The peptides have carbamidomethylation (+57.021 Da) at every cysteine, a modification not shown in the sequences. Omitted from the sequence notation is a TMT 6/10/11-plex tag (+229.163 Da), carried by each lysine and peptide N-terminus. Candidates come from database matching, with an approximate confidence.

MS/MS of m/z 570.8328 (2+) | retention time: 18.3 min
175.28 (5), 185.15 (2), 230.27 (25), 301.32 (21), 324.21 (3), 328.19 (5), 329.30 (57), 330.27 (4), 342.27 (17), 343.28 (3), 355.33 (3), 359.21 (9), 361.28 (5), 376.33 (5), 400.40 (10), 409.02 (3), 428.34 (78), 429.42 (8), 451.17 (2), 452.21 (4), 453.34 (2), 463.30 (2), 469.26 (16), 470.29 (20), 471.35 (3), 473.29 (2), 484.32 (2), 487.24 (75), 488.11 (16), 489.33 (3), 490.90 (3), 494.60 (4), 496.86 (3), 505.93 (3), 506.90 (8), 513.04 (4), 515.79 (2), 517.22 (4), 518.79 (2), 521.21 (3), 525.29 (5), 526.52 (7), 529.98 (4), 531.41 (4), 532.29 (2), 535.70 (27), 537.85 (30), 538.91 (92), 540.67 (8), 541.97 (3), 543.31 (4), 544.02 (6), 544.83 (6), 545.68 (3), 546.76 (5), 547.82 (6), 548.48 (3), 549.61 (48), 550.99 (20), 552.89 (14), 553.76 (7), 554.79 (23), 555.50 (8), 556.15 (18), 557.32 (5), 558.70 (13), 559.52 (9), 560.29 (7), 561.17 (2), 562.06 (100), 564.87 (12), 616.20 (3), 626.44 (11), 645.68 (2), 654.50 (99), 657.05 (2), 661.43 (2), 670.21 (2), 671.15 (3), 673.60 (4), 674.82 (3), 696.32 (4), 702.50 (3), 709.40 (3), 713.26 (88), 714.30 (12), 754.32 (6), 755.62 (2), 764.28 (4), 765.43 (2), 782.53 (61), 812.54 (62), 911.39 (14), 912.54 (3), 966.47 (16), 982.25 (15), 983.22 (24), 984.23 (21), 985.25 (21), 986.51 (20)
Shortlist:
1. VVPEQPSR | 99%
Bonds covered: 6 of 7
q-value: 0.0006
Observed mass: 1139.651 Da
Stretches of unproven order: P6-S7
Fragment ions:
mz,ion
175.28,y1
301.32,a1
329.30,b1
342.27,y3-NH3
359.21,y3
400.40,a2
428.34,b2
429.42,b2 isotope
469.26,y4-H2O
470.29,y4-NH3
471.35,y4-NH3 isotope
487.24,y4
488.11,y4 isotope
525.29,b3
562.06,p-H2O++
626.44,a4
654.50,b4
713.26,y6
714.30,y6 isotope
782.53,b5
812.54,y7
966.47,b7

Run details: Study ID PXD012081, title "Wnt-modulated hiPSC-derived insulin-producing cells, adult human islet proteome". The sample is from Homo sapiens. Recorded for this sample: run type: fraction series; material: hiPSC-derived pancreatic endocrine cells and adult pancreatic islets (mixed in TMT pool); extract: basic pH reversed-phase peptide fraction. The enzyme used for digestion was trypsin. Spectra from Orbitrap Fusion, fragmentation method CID. MS2 resolution: low (0.5 m/z tolerance).